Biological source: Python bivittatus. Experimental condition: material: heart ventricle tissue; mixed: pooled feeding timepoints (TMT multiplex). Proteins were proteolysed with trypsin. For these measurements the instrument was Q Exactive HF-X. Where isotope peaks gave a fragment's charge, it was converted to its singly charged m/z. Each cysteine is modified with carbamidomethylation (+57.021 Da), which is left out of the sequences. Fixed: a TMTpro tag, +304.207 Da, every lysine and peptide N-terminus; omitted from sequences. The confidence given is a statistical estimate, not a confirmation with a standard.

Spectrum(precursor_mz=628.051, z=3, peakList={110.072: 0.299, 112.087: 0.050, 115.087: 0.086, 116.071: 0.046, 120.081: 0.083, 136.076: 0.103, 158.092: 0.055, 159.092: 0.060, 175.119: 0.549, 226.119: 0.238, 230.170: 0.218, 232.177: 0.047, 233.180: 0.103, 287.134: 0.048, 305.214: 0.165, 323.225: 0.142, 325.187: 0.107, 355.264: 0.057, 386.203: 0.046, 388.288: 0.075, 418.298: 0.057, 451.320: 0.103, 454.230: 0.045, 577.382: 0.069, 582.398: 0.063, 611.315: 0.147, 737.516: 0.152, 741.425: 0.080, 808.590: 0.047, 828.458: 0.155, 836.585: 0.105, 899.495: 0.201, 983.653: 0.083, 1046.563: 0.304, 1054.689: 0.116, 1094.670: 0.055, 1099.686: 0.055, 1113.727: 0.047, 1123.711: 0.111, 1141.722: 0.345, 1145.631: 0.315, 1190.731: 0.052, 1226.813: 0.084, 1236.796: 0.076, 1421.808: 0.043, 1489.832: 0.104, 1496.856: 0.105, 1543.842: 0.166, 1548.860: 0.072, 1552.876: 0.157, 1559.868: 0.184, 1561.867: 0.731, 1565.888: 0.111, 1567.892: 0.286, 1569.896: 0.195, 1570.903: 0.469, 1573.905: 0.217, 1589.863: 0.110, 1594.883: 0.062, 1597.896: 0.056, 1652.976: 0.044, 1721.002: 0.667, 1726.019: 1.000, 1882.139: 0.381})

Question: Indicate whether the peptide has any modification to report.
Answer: No modification to report.

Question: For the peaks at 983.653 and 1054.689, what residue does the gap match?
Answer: Gap 71.036: alanine (A), residue mass 71.037.

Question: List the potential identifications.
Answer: KVFASLPQVER
Match probability: 0.99

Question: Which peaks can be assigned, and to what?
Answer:
175.119 y1
741.425 y6
828.458 y7
899.495 y8
1046.563 y9
1145.631 y10
737.516 b1
836.585 b2
983.653 b3
1054.689 b4
1141.722 b5
158.092 y1-NH3
287.134 y2-NH3
386.203 y3-NH3
611.315 y5-NH3
1123.711 b5-H2O
1236.796 b6-H2O
808.590 a2
1113.727 a5
1882.139 prec
325.187 internal-PQV
454.230 internal-PQVE
112.087 imm(R-NH3)
120.081 imm(F)
305.214 tag ion

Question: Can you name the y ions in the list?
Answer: y1, y6, y7, y8, y9 and y10.

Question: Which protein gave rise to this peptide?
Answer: WD repeat-containing protein 1 (WDR1, A0A9F3QVT1), residues 14 to 24.

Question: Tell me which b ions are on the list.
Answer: b1, b2, b3, b4 and b5.

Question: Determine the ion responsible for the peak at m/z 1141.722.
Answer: m/z 1141.722 is due to b5, that is, the first 5 residues (KVFAS), charge 1+.